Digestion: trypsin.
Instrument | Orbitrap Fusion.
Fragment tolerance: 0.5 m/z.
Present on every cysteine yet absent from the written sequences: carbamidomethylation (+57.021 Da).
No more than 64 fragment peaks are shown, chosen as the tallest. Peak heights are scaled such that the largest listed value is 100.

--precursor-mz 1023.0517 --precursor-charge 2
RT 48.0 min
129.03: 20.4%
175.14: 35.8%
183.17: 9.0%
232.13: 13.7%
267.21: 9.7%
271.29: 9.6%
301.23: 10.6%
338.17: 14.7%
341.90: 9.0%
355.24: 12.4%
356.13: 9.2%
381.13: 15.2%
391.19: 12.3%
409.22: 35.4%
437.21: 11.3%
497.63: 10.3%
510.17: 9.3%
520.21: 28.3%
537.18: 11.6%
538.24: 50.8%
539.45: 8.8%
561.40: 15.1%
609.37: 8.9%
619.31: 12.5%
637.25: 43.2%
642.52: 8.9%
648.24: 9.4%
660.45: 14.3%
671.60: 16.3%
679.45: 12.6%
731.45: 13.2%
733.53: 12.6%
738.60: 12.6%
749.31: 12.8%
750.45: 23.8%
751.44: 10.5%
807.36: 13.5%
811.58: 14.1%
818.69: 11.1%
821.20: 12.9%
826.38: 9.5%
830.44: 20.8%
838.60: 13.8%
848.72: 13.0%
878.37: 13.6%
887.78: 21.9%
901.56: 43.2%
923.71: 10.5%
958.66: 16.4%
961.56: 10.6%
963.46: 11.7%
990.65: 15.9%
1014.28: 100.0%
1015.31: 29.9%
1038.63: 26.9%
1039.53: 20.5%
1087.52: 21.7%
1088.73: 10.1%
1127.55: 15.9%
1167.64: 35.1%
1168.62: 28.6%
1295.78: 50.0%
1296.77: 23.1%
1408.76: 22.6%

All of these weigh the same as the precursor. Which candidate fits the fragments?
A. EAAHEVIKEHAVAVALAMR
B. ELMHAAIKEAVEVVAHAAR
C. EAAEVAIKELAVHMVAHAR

(A)
Number of matched b and y ions: 20 for A, 3 for B and 4 for C.

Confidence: 0.99
Fragment annotation:
mz,ion
1014.28,p-H2O++
538.24,b5
1295.78,y12
637.25,b6
901.56,y9
175.14,y1
409.22,b4
1167.64,y11
1168.62,y11 M+1
520.21,b5-H2O
1038.63,y10
750.45,b7
1296.77,y12 M+1
1408.76,y13
887.78,y16++
830.44,y8
1039.53,y10 M+1
958.66,y18++
1127.55,b10-NH3
381.13,a4
561.40,y5
660.45,y6
878.37,b8
731.45,y7
619.31,b6-H2O
391.19,b4-H2O
751.44,b7 M+1
510.17,a5
183.17,b2-H2O
609.37,a6